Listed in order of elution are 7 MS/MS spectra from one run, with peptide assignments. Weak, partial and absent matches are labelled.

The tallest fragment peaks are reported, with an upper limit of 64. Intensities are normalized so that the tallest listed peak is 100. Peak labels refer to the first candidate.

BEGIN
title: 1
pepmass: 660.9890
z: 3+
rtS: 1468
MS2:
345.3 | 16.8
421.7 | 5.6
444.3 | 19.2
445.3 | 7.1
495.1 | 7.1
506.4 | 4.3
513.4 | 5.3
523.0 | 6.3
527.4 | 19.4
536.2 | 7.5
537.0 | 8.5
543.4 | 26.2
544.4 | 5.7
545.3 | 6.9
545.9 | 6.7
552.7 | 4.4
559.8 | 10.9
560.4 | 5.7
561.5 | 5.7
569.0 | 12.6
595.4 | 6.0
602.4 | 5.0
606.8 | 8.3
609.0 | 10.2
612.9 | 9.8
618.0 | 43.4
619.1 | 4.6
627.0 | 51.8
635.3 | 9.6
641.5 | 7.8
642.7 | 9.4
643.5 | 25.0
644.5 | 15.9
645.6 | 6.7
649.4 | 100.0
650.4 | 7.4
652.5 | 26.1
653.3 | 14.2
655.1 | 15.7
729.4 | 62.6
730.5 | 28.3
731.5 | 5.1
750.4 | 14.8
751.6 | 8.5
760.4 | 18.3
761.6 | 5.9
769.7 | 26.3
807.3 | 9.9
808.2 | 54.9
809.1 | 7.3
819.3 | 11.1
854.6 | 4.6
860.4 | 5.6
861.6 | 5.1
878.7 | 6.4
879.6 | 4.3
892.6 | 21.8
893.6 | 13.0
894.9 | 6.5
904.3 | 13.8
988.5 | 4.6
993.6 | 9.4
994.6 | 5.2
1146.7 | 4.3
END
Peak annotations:
m/z 345.3: y3
m/z 444.3: y4
m/z 445.3: y4 isotope
m/z 543.4: y5
m/z 544.4: y5 isotope
m/z 545.3: b10^2
m/z 618.0: y17^3 or b11-H2O^2
m/z 627.0: b11^2
m/z 655.1: prec-H2O^3
m/z 729.4: y7
m/z 730.5: y7 isotope
m/z 760.4: b14-H2O^2
m/z 769.7: b14^2
m/z 819.3: b15^2
m/z 854.6: b16^2
m/z 860.4: b8
m/z 892.6: y8
m/z 893.6: y8 isotope
m/z 894.9: b17-H2O^2
m/z 904.3: b17^2
m/z 988.5: b9
m/z 993.6: y9
m/z 994.6: y9 isotope
Leading candidate: EEKDSEAAQTYAN[+0.9840]VVAVR (very likely, 95%)
Calculated monoisotopic mass: 1979.9436 Da
Bond coverage: 9 of 17
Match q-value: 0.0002

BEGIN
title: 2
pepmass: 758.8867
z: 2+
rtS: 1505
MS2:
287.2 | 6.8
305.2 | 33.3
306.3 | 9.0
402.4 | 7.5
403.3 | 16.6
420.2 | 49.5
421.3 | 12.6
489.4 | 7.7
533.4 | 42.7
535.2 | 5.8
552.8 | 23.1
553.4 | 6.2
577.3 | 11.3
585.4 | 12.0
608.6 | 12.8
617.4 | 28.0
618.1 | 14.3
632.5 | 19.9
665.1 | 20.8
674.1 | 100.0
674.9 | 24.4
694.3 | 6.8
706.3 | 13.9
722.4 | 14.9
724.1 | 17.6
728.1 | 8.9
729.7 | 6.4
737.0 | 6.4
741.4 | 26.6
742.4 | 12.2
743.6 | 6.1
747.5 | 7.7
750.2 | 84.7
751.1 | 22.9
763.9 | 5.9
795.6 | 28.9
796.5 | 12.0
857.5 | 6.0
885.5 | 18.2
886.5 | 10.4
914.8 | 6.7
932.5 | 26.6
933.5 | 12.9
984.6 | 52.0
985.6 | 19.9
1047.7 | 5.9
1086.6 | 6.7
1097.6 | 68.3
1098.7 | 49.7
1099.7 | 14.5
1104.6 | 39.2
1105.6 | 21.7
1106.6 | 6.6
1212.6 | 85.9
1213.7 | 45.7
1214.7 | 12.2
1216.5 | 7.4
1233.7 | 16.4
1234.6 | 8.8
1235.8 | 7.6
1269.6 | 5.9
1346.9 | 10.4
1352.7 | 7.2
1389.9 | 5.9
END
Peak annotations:
m/z 287.2: y3-H2O
m/z 305.2: y3
m/z 402.4: y4-H2O
m/z 403.3: y4-NH3
m/z 420.2: y4
m/z 421.3: y4 isotope
m/z 533.4: y5
m/z 552.8: y10^2
m/z 585.4: b6
m/z 608.6: y11-H2O^2
m/z 617.4: y11^2
m/z 632.5: y6
m/z 665.1: y12-H2O^2
m/z 674.1: y12^2
m/z 722.4: b7
m/z 750.2: prec-H2O^2
m/z 795.6: y7
m/z 796.5: y7 isotope
m/z 857.5: a8
m/z 885.5: b8
m/z 886.5: b8 isotope
m/z 932.5: y8
m/z 933.5: y8 isotope
m/z 984.6: b9
m/z 985.6: b9 isotope
m/z 1047.7: y9
m/z 1086.6: y10-H2O
m/z 1097.6: b10
m/z 1098.7: b10 isotope
m/z 1104.6: y10
m/z 1105.6: y10 isotope
m/z 1212.6: b11
m/z 1213.7: b11 isotope
m/z 1233.7: y11
m/z 1234.6: y11 isotope
m/z 1269.6: b12
m/z 1346.9: y12
m/z 1352.7: b13-H2O
Leading candidate: AVLEGDHYVLN[+0.9840]GTK (near certain, 99%)
Calculated monoisotopic mass: 1515.7569 Da
Bond coverage: 11 of 13
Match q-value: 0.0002
Protein's organism: Eubacterium limosum

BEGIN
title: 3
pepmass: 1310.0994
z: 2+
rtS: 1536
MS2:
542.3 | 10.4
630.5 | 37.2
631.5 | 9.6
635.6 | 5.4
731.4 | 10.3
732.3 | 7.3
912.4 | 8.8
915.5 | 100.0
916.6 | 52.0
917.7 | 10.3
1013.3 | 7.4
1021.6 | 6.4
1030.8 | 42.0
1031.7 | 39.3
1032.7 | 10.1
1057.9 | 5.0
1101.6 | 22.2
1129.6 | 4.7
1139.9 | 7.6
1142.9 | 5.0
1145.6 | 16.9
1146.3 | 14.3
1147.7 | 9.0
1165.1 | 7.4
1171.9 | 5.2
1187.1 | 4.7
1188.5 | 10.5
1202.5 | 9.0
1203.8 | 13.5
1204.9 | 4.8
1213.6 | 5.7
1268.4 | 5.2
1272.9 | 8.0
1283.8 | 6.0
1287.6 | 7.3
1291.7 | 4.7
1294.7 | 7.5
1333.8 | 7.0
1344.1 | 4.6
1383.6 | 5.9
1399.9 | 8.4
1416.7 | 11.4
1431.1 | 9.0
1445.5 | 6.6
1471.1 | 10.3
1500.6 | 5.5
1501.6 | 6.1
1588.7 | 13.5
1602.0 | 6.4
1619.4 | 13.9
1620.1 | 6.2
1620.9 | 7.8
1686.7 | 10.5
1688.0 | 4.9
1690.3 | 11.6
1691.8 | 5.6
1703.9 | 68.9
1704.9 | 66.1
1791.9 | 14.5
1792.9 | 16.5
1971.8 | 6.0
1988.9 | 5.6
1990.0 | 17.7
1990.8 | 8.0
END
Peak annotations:
m/z 542.3: b5-NH3
m/z 630.5: y6
m/z 631.5: y6 isotope
m/z 731.4: y7
m/z 912.4: b9-NH3
m/z 915.5: y9
m/z 916.6: y9 isotope
m/z 1021.6: y21-H2O^2
m/z 1030.8: y21^2 or y10
m/z 1101.6: y11
m/z 1188.5: b12
m/z 1202.5: y12
m/z 1283.8: y13-H2O
m/z 1399.9: b14-NH3
m/z 1416.7: b14
m/z 1431.1: y14
m/z 1500.6: b15-NH3
m/z 1501.6: b15-NH3 isotope
m/z 1588.7: b16
m/z 1686.7: b17-NH3
m/z 1703.9: b17
m/z 1704.9: b17 isotope
m/z 1971.8: b20-NH3
m/z 1988.9: b20
Leading candidate: NNTTQPGDTAGMEVTADPSTPEGTVK with an M+1 precursor (very likely, 90%)
Calculated monoisotopic mass: 2617.1814 Da
Bond coverage: 7 of 25
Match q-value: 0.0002

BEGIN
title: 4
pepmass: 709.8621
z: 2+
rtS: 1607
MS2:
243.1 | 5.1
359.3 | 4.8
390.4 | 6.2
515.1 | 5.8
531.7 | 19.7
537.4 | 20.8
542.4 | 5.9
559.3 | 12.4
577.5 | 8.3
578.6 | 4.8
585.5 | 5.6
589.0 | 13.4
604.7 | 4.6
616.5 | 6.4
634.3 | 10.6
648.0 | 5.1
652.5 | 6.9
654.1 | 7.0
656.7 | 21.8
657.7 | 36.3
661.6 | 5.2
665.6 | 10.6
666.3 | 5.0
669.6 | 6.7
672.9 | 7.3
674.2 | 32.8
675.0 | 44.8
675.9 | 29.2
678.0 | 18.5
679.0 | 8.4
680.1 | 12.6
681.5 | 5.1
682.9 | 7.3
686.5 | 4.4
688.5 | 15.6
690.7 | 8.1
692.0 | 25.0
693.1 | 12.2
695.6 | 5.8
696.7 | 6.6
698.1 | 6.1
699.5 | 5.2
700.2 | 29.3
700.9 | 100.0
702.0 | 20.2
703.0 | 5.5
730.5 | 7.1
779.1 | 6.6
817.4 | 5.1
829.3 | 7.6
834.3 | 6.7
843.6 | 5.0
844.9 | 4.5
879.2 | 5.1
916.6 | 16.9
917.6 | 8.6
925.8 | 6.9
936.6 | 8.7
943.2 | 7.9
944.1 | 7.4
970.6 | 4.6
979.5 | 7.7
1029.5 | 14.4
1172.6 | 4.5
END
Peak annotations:
m/z 243.1: b2
m/z 585.5: y5
m/z 589.0: y10^2
m/z 700.2: y6
m/z 700.9: prec-H2O^2
m/z 817.4: b7-NH3
m/z 829.3: y7
m/z 834.3: b7
m/z 916.6: y8
m/z 917.6: y8 isotope
m/z 1029.5: y9
Leading candidate: ELFLSEN[+0.9840]SIHTK (very likely, 95%)
Calculated monoisotopic mass: 1417.7089 Da
Bond coverage: 6 of 11
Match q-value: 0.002
Protein's organism: Eubacterium limosum

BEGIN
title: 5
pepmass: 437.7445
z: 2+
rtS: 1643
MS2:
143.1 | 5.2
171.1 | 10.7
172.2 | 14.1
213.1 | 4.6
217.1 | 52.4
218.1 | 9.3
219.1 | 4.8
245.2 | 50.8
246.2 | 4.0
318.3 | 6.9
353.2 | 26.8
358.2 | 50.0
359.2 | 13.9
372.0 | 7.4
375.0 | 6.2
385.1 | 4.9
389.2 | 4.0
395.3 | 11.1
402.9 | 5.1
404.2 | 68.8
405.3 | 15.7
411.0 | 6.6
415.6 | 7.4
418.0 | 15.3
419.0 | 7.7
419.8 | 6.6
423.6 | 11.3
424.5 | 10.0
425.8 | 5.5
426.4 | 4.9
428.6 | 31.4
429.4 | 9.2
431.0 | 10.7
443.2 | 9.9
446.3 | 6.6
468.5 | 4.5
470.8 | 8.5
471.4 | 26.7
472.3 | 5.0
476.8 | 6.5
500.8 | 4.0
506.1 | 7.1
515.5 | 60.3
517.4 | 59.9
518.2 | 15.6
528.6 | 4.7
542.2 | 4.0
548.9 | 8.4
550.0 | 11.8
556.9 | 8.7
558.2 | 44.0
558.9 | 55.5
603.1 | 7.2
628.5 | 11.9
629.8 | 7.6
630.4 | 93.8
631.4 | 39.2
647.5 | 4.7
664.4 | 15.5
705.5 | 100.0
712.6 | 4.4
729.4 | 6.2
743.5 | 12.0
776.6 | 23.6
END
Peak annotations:
m/z 217.1: a2
m/z 245.2: b2
m/z 358.2: b3
m/z 359.2: b3 isotope
m/z 404.2: y4
m/z 405.3: y4 isotope
m/z 428.6: prec-H2O^2
m/z 471.4: b4
m/z 472.3: b4 isotope
m/z 517.4: y5
m/z 518.2: y5 isotope
m/z 528.6: b5
m/z 630.4: y6
m/z 631.4: y6 isotope
m/z 743.5: y7
Leading candidate: MILIGN[+0.9840]GR (very likely, 90%)
Calculated monoisotopic mass: 873.4742 Da
Bond coverage: 5 of 7
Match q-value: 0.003

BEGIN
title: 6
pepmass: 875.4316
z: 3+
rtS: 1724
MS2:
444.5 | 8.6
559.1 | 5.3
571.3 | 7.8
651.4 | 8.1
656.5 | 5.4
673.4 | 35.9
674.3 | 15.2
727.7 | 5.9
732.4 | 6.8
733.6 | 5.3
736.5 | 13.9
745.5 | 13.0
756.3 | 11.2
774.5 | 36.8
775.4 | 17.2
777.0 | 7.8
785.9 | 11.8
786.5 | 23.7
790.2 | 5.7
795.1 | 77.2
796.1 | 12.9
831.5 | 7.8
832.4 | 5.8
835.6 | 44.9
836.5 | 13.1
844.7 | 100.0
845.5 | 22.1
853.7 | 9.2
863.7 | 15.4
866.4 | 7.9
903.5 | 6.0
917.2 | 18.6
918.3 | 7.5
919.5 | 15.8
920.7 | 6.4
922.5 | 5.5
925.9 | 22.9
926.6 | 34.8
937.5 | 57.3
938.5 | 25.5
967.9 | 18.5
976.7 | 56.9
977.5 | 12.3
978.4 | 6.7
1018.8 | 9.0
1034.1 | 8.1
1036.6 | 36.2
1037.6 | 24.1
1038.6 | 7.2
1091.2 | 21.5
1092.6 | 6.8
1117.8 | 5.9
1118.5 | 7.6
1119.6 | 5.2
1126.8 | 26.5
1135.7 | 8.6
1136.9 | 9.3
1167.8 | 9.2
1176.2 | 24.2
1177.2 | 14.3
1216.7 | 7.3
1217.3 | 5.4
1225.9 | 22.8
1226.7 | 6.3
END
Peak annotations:
m/z 571.3: b5
m/z 651.4: b12^2
m/z 673.4: y6
m/z 674.3: y6 isotope
m/z 736.5: b14-H2O^2
m/z 745.5: b14^2
m/z 774.5: y7
m/z 775.4: y7 isotope
m/z 785.9: b15-H2O^2
m/z 795.1: b15^2
m/z 835.6: b16-H2O^2
m/z 844.7: b16^2
m/z 853.7: y16^2
m/z 919.5: b8
m/z 925.9: b17^2
m/z 937.5: y8
m/z 938.5: y8 isotope
m/z 976.7: b18^2
m/z 1036.6: y9
m/z 1037.6: y9 isotope
m/z 1091.2: b20^2
m/z 1126.8: b21^2
m/z 1135.7: y10
m/z 1176.2: b22^2
m/z 1216.7: b23-H2O^2
m/z 1225.9: b23^2 or y23-H2O^2
Leading candidate: RLETAC[+57.0215]STPVGEGMVVYTNN[+0.9840]AVVR (toss-up, 55%) / RLETAC[+57.0215]STPVGEGMVVYTN[+0.9840]NAVVR (toss-up, 45%)

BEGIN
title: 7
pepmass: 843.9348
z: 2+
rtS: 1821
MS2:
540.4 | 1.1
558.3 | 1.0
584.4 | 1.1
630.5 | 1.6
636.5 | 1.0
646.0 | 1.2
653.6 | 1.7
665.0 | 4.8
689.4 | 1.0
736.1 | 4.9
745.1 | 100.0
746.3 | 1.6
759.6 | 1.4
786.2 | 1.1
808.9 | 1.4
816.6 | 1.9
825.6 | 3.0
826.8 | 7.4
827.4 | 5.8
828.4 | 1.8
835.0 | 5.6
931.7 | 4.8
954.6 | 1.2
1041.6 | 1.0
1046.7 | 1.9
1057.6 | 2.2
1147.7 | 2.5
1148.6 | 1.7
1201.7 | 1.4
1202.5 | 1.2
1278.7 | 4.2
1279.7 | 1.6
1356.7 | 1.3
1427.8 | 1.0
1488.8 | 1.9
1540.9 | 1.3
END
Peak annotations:
m/z 630.5: y6
m/z 736.1: y14-H2O^2
m/z 745.1: y14^2
m/z 835.0: prec-H2O^2
m/z 931.7: y9
m/z 1057.6: b10
m/z 1147.7: y11
m/z 1148.6: y11 isotope
m/z 1278.7: y12
m/z 1279.7: y12 isotope
m/z 1540.9: b15
Leading candidate: VVPIMTDN[+0.9840]GEGEIALK (near certain, 98%)
Calculated monoisotopic mass: 1685.8546 Da
Bond coverage: 6 of 15
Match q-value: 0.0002

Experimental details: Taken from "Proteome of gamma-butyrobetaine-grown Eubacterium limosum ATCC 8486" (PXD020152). Sample source (organism): Eubacterium limosum. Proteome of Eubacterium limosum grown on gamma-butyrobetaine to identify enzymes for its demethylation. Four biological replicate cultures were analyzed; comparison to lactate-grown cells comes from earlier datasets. Sample conditions: strain: ATCC 8486; genome: CP019962.1; material: cells; treatment: gamma-butyrobetaine as growth substrate; dose: 50 mM; medium: defined anaerobic low salt medium. Enzyme: trypsin. Acquired on Orbitrap Fusion. The fragment scans are low resolution (about ±0.5 m/z).